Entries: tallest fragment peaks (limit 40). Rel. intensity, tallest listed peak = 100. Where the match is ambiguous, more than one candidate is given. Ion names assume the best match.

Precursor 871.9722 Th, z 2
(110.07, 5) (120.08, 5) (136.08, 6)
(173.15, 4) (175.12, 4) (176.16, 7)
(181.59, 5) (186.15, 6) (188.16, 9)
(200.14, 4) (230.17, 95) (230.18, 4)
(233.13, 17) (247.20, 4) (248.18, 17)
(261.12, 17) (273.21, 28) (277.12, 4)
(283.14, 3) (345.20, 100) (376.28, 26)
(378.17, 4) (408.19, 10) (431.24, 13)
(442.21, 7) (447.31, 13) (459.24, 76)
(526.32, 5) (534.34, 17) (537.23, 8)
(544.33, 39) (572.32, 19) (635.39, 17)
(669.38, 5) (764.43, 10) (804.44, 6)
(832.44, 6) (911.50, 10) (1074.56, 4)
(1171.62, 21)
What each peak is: 120.08 = imm(F) | 136.08 = imm(Y) | 230.17 = intact tag | 233.13 = PY-CO internal | 261.12 = PY internal | 277.12 = FE internal | 345.20 = b(1) | 376.28 = y(1) | 378.17 = FET internal | 408.19 = PYF internal | 431.24 = a(2) | 442.21 = b(2)-NH3 | 447.31 = y(2) | 459.24 = b(2) | 534.34 = y(3) | 537.23 = PYFE internal | 544.33 = a(3) | 572.32 = b(3) | 635.39 = y(4) | 669.38 = b(4) | 764.43 = y(5) | 804.44 = a(5) | 832.44 = b(5) | 911.50 = y(6) | 1074.56 = y(7) | 1171.62 = y(8)
Assignment: (+229.16)-N(+0.98)NIPYFETSAK(+229.16)
Confidence in the match: 98%
Other contenders: none close
Calculated monoisotopic mass: 1741.9292 Da; Intensity explained: 84%; Residues the ladder does not order: none

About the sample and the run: Source species: Sus scrofa domesticus. Sample details: material: lung tissue; tmt mix: control and hydrogen sulfide inhalation lung samples; fraction: fraction 4. Enzyme used for proteolysis: trypsin. Setup: Orbitrap Fusion Lumos, HCD.